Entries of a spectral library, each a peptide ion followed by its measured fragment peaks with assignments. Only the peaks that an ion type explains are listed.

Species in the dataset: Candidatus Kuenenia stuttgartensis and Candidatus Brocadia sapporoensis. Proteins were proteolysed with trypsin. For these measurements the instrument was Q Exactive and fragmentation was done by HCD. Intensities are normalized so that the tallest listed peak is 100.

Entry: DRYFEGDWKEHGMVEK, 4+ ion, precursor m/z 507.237
147.113(87) = y1;
159.092(100) = imm(W);
255.110(46) = b2-NH3;
258.146(51) = y2-H2O;
272.137(68) = b2;
276.155(21) = y2;
356.163(15) = b5^2;
375.226(18) = y3;
407.207(53) = a3;
435.201(92) = b3;
554.275(49) = a4;
563.287(24) = y5;
572.285(17) = y9^2;
582.271(85) = b4;
683.318(20) = y6-NH3;
700.351(32) = y6;
711.319(18) = b5;
768.339(16) = b6;
829.375(20) = y7;
883.357(44) = b7
Est. probability: 0.99

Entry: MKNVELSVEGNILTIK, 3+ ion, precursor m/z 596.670
129.103(100) = y1-H2O;
130.087(31) = y1-NH3;
147.113(60) = y1;
260.198(23) = y2;
283.105(15) = EGN-H2O internal;
285.158(15) = GNI internal;
301.117(13) = EGN internal;
343.164(20) = NVE internal;
361.246(45) = y3;
474.331(34) = y4;
602.299(13) = b5;
758.482(51) = y7;
784.407(16) = b7-H2O;
802.413(15) = b7;
869.515(15) = y8-H2O;
887.524(55) = y8
Est. probability: 0.99